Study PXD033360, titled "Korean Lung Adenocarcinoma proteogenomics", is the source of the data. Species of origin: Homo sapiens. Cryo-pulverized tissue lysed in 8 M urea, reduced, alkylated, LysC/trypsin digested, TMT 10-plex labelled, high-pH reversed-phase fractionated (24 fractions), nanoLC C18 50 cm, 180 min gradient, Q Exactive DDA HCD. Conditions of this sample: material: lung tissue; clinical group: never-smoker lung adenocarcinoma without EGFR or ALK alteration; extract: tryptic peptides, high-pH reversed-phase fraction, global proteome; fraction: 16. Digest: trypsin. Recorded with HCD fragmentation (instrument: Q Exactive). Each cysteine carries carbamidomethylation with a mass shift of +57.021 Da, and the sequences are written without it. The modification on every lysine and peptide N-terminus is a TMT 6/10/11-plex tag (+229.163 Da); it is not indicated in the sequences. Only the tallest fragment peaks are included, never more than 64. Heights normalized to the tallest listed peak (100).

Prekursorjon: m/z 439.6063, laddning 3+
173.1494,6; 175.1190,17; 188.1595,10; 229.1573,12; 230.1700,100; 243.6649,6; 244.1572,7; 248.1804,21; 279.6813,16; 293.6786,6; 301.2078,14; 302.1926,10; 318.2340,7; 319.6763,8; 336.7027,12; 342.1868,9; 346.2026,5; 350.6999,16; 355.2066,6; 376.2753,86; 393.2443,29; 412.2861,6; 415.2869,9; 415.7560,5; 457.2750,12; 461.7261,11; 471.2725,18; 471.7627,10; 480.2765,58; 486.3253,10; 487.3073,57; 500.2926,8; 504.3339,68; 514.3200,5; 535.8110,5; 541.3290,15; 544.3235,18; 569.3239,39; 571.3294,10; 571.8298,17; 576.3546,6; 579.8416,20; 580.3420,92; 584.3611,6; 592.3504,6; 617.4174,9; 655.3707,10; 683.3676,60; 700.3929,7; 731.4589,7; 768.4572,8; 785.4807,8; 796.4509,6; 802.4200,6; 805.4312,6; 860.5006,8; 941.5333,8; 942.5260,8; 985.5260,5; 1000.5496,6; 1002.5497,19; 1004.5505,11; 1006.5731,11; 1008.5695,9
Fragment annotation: 376.2753 = y1 +K; 504.3339 = y2 +Q; 617.4174 = y3 +I; 731.4589 = y4 +N; 860.5006 = y5 +E; 301.2078 = b1 +A; 229.1573 = b2^2 +R; 293.6786 = b3^2 +E; 700.3929 = b4 +N; 350.6999 = b4^2; 941.5333 = b6 +IQ; 471.2725 = b6^2; 486.3253 = y2-H2O; 487.3073 = y2-NH3; 244.1572 = y2-NH3^2; 500.2926 = y6-NH3^2; 569.3239 = b3-NH3; 683.3676 = b4-NH3; 342.1868 = b4-NH3^2; 796.4509 = b5-NH3; 230.1700 = cleaved tag
Best match: ARENIQK
Estimated probability: 0.99
Next best: none
Precursor mass error: -0.5 ppm | Observed mass: 1315.797 Da | Residues the ladder does not order: none